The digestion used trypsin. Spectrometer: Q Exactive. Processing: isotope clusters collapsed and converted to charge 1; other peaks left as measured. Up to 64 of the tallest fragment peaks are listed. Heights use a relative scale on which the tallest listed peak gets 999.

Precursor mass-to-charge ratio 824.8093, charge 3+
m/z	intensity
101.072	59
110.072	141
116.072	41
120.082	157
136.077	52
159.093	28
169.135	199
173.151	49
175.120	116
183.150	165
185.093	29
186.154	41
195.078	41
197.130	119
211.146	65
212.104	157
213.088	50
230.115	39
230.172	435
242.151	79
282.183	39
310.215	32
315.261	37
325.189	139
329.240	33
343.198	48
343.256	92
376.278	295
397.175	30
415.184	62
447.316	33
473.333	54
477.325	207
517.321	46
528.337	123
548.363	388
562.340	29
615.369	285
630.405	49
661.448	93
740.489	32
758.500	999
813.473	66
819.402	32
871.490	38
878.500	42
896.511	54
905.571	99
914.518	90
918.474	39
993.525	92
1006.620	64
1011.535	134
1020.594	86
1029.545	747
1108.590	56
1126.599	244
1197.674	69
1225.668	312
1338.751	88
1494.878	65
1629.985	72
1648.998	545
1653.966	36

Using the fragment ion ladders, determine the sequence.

Precursor record: m/z 824.8093 | charge 3+ | neutral mass 2471.406 Da.

y series, C-terminal end first, starting from the mass of water plus a proton (19.018):
y1 376.278: +357.260 = K(+229.16)
y2 477.325: +101.047 = T
y3 548.363: +71.038 = A
y4 661.448: +113.085 = L/I
y5 758.500: +97.052 = P
y6 905.571: +147.071 = F
y7 1006.620: +101.049 = T
Whole peptide (MH+) minus the last y ion: 1465.79 = a gap, not read here

Reading from the N-terminal end, the b series starts at a proton (1.007):
b1 343.256: +342.249 = L/I with the terminal +229.16
b3 528.337: +185.081 = a gap (could be A + N, or G + Q, in either order)
b4 615.369: +87.032 = S
b6 813.473: +198.104 = a gap (could be P + T, in either order)
b7 914.518: +101.045 = T
b8 1029.545: +115.027 = D
b9 1126.599: +97.054 = P
b10 1225.668: +99.069 = V
b11 1338.751: +113.083 = L/I

The complement of y 1006.620 lies 128.05 from b 1338.751: Q

These singly charged ions give only part of the sequence: [TMT6plex]-L[gap 185.081]S[gap 198.104]TDPVLQTFPLATK[TMT6plex]. I and L are not distinguished.

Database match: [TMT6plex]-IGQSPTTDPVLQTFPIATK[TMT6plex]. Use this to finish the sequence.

The gap of 185.081 is GQ, calculated 185.080.
The gap of 198.104 is PT, calculated 198.100.
Whole peptide: calculated 2471.404 Da, measured 2471.406.

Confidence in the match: very high, 99%
Peaks accounted for: 758.500 = y5 | 1029.545 = b8 | 230.172 = tag ion | 548.363 = y3 | 1225.668 = b10 | 376.278 = y1 | 615.369 = b4 | 1126.599 = b9 | 477.325 = y2 | 169.135 = internal PV-CO | 183.150 = internal PI-CO | 120.082 = immonium F | 212.104 = internal QT-H2O | 325.189 = internal LQT-H2O | 1011.535 = b8-H2O | 528.337 = b3 | 197.130 = internal PV | 905.571 = y6 | 661.448 = y4 | 343.256 = b1 | 914.518 = b7 | 1338.751 = b11 | 242.151 = internal LQ | 1197.674 = a10 | 813.473 = b6 | 211.146 = internal PI | 1006.620 = y7 | 415.184 = internal PTTD | 101.072 = immonium Q | 1108.590 = b9-H2O | 896.511 = b7-H2O | 213.088 = internal DP | 343.198 = internal LQT | 230.115 = internal QT | 282.183 = internal PIA | 315.261 = a1 | 740.489 = y5-H2O | 310.215 = internal PVL | 185.093 = internal SP